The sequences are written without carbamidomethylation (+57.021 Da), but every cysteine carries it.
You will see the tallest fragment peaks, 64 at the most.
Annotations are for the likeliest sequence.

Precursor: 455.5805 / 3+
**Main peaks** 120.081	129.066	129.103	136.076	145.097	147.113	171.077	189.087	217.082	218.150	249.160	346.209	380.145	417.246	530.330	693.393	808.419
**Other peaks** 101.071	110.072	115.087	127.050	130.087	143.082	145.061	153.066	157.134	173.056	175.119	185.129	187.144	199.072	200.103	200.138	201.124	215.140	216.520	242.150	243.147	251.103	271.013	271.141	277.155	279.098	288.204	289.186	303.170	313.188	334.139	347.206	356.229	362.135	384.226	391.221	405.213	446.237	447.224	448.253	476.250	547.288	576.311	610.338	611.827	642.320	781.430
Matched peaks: 101.071 is immonium Q, 110.072 is immonium H, 115.087 is a2, 143.082 is b2, 175.119 is y1, 288.204 is y2, 391.221 is y6++, 417.246 is y3, 446.237 is y7-H2O++, 576.311 is y9++, 611.827 is y10++, 781.430 is y6
ID: AAALEQHQVELR (90%)
Mods: none
Formula: C58H97N19O19
Mass error: -0.8 ppm
Backbone bonds with an ion: 6 of 11
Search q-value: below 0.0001
Protein match: MPN domain-containing protein (Esi_0003_0036, D7FVU5)
Observed mass: 1363.720 Da
Stretches of unproven order: L4-Q6, H7-V9
Likely also present: TDYLAGAAK, charge 2, m/z 455.24; its peaks: 147.113 is y1, 217.082 is b2, 218.150 is y2, 289.186 is y3, 346.209 is y4, 380.145 is b3, 530.330 is y6, 693.393 is y7, 808.419 is y8

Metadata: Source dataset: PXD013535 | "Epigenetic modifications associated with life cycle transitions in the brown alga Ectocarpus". Source species: Ectocarpus siliculosus. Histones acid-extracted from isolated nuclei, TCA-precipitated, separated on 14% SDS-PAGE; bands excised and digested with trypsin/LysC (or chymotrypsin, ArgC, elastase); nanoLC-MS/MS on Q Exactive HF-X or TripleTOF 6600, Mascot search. For digestion, trypsin was used. The instrument was Q Exactive HF-X, and the fragmentation method was HCD.